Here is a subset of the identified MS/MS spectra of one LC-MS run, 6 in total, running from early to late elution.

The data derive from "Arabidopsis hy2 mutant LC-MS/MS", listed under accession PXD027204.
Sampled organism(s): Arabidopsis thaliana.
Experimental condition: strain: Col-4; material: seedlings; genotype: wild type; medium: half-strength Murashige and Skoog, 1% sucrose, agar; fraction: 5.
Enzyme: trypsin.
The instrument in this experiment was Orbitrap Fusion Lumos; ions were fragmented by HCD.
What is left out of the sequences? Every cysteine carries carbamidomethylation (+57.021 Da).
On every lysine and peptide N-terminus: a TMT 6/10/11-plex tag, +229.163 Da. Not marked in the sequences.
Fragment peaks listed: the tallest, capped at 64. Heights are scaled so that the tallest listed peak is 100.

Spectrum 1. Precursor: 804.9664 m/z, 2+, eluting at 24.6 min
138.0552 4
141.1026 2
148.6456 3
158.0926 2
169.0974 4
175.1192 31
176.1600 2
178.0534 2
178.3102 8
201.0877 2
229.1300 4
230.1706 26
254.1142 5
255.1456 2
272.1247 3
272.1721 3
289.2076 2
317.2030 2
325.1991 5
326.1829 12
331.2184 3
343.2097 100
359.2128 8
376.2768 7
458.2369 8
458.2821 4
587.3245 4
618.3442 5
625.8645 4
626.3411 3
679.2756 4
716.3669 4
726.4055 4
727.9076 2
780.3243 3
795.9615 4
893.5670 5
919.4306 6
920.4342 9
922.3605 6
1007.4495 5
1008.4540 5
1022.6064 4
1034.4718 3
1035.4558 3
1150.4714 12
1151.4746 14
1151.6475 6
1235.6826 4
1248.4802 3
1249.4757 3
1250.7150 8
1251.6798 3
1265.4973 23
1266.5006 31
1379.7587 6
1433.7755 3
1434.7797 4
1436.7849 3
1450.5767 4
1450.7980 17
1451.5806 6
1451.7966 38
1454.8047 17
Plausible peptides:
1) EVEECKK (probable)
Ion assignments:
intact tag	230.1706
a1	331.2184
b1	359.2128
y1	376.2768
b2	458.2821
b3	587.3245
y6++	625.8645
b4	716.3669
precursor-H2O++	795.9615
y3	893.5670
y4	1022.6064
y5	1151.6475
y6	1250.7150

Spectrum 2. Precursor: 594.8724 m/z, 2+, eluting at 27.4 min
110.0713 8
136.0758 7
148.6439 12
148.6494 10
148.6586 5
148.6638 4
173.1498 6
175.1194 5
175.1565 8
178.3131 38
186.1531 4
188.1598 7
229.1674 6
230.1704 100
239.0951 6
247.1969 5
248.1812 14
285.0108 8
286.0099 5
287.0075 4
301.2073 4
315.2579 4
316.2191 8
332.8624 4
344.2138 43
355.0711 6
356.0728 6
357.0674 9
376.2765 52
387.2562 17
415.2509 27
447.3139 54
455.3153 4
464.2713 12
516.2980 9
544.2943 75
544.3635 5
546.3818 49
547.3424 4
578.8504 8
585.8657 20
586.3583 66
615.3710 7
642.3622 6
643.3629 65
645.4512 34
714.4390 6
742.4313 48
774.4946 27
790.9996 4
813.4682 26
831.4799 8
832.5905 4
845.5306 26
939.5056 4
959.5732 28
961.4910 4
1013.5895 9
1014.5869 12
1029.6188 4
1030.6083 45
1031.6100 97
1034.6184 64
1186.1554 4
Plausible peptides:
1) NAEVVAK (secure)
Ion assignments:
intact tag	230.1704
a1	316.2191
b1	344.2138
y1	376.2765
a2	387.2562
b2	415.2509
y2	447.3139
a3	516.2980
b3	544.2943
y3	546.3818
precursor-H2O++	585.8657
precursor-NH3++	586.3583
a4	615.3710
b4	643.3629
y4	645.4512
a5	714.4390
b5	742.4313
y5	774.4946
b6	813.4682
y6	845.5306

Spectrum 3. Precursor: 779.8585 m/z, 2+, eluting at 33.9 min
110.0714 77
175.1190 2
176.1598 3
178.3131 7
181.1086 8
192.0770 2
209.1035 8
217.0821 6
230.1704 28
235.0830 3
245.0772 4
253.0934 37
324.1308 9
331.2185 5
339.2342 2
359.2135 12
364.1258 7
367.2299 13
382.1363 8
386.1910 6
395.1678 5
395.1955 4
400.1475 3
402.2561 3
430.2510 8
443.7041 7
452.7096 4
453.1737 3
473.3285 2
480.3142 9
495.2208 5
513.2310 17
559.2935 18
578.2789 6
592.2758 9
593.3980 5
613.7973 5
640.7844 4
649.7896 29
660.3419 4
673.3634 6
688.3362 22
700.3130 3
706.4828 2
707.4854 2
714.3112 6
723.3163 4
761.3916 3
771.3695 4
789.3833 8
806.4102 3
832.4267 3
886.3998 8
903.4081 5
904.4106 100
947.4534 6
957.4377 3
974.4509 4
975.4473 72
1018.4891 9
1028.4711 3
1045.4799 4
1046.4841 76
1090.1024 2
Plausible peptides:
1) EAEETDAAHDEL (secure)
Ion assignments:
imm H	110.0714
int(AH-CO)	181.1086
int(AH)	209.1035
int(TD)	217.0821
intact tag	230.1704
int(DE)	245.0772
int(HD)	253.0934
int(AHD)	324.1308
a1	331.2185
b1	359.2135
int(HDE-H2O)	364.1258
int(HDE)	382.1363
int(DAAH)	395.1678
a2	402.2561
b2	430.2510
int(AHDE)	453.1737
y4-H2O	495.2208
y4	513.2310
b3	559.2935
b9++	592.2758
b10-H2O++	640.7844
b10++	649.7896
a4	660.3419
b4	688.3362
b11++	714.3112
a5	761.3916
b5-H2O	771.3695
b5	789.3833
b6-H2O	886.3998
b6	904.4106
a7	947.4534
b7-H2O	957.4377
b7	975.4473
a8	1018.4891
b8-H2O	1028.4711
b8	1046.4841

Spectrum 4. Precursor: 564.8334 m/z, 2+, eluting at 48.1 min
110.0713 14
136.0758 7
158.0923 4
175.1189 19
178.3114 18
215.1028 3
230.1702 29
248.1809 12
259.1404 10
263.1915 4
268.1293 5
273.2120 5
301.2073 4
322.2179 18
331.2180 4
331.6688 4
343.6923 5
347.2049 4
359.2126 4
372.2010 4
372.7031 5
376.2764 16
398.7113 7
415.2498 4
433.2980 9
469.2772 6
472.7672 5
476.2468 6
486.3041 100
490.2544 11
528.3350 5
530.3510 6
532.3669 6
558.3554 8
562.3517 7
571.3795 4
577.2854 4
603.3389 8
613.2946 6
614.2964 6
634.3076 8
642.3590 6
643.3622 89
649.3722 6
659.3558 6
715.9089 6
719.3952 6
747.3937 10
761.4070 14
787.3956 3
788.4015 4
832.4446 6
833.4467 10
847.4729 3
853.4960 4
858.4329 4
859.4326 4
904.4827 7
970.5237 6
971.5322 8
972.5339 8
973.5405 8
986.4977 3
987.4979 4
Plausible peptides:
1) ANLDPLTR (probable)
Ion assignments:
y1-NH3	158.0923
y1	175.1189
intact tag	230.1702
y2-NH3	259.1404
a1	273.2120
b1	301.2073
b2	415.2498
y4-NH3	469.2772
y4	486.3041
b3	528.3350
b4	643.3622
b6	853.4960

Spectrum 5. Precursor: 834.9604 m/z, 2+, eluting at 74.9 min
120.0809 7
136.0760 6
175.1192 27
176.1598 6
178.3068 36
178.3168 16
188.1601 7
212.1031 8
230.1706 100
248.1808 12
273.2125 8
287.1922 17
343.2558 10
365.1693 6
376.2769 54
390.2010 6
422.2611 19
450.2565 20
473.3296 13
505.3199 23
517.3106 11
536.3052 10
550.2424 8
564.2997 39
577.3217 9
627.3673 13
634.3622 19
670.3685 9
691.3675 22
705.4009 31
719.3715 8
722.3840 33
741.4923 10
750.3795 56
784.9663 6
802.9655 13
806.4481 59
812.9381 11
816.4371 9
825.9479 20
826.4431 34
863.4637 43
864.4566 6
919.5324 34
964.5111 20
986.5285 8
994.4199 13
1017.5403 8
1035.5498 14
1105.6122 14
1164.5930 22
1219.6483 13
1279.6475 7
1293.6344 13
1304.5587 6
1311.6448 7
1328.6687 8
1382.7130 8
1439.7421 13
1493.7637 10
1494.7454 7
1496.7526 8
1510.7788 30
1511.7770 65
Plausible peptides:
1) GYNWITAEEK (probable)
Ion assignments:
imm Y	136.0760
intact tag	230.1706
b1	287.1922
y1	376.2769
a2	422.2611
b2	450.2565
y2	505.3199
a3	536.3052
b3	564.2997
y3	634.3622
y4	705.4009
a4	722.3840
b4	750.3795
y5	806.4481
precursor-H2O++	825.9479
precursor-NH3++	826.4431
b5	863.4637
y6	919.5324
b6	964.5111
b7-H2O	1017.5403
b7	1035.5498
y7	1105.6122
b8	1164.5930
y8	1219.6483
b9	1293.6344
y9	1382.7130

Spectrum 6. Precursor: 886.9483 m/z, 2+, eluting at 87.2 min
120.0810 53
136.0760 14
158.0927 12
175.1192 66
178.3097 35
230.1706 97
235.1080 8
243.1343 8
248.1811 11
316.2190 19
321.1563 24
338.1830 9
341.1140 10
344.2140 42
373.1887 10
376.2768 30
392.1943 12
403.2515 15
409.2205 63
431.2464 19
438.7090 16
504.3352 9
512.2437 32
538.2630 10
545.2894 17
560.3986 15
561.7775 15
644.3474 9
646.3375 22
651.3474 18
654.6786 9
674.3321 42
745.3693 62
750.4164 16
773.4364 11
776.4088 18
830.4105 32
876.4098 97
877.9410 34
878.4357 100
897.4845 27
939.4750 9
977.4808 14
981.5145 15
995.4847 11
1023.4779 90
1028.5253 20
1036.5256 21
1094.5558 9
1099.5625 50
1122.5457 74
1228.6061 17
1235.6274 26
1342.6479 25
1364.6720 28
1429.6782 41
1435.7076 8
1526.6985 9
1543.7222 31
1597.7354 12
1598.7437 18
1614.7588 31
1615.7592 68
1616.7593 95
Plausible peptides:
1) NSNEAMFVIEAYR (secure)
Ion assignments:
imm F	120.0810
imm Y	136.0760
y1-NH3	158.0927
y1	175.1192
intact tag	230.1706
int(AY)	235.1080
int(IE)	243.1343
a1	316.2190
y2-NH3	321.1563
y2	338.1830
b1	344.2140
y3-NH3	392.1943
a2	403.2515
y3	409.2205
b2	431.2464
y4	538.2630
b3	545.2894
a4	646.3375
y5	651.3474
b4	674.3321
b5	745.3693
y6	750.4164
b6	876.4098
precursor-H2O++	877.9410
precursor-NH3++	878.4357
y7	897.4845
a7	995.4847
b7	1023.4779
y8	1028.5253
a8	1094.5558
y9	1099.5625
b8	1122.5457
y10	1228.6061
b9	1235.6274
y11	1342.6479
b10	1364.6720
y12	1429.6782
b11	1435.7076